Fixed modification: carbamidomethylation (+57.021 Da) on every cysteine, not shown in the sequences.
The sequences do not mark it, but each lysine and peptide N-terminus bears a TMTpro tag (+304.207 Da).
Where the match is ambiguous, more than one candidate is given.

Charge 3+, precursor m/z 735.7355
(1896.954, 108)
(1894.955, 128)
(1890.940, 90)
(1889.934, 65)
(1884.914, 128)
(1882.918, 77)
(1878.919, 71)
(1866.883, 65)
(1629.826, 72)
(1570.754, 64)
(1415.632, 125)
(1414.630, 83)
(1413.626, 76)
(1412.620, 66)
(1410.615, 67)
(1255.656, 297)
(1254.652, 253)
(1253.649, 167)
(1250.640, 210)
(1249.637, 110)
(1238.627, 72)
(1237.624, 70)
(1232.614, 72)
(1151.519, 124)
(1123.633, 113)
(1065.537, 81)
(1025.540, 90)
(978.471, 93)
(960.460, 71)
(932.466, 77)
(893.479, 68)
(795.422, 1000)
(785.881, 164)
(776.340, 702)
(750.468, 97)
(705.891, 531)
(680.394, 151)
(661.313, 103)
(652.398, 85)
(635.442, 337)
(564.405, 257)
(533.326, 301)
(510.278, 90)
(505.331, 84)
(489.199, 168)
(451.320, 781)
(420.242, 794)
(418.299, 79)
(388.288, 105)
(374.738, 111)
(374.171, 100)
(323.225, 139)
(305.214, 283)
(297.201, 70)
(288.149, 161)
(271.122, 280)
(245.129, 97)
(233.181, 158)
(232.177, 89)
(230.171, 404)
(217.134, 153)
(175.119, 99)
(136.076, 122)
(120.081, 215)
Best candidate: DLFDMRPFEDALK
How sure: 99%
Alternative assignments: none
Mods: only the fixed ones
Molecular formula: C88[13C]14H159N19[15N]4O28S
Cleavages seen: 9 of 12
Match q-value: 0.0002
Protein: SHC-transforming protein 2 (Shc2, O70142)
Measured neutral mass: 2204.185 Da
Residues whose order the peaks leave open: M5-R6, P7-E9
Fragment matches:
ion	m/z
y1+	451.320
y2+	564.405
y3+	635.442
y4+	750.468
y7+	1123.633
y9++	705.891
y12++	893.479
b1+	420.242
b2+	533.326
b3+	680.394
b4+	795.422
b10+	1570.754
b10++	785.881
b6-NH3+	1065.537
a2+	505.331
a3+	652.398
int(PF-CO)	217.134
int(PF)	245.129
int(MR)	288.149
int(PFE)	374.171
int(PFED)	489.199
Imm-F	120.081
tag ion	305.214

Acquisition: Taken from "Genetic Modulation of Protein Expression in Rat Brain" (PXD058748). Sample organism: Rattus norvegicus. The sample: material: whole brain. Cleavage enzyme: trypsin. Data were collected with HCD fragmentation on Orbitrap Fusion.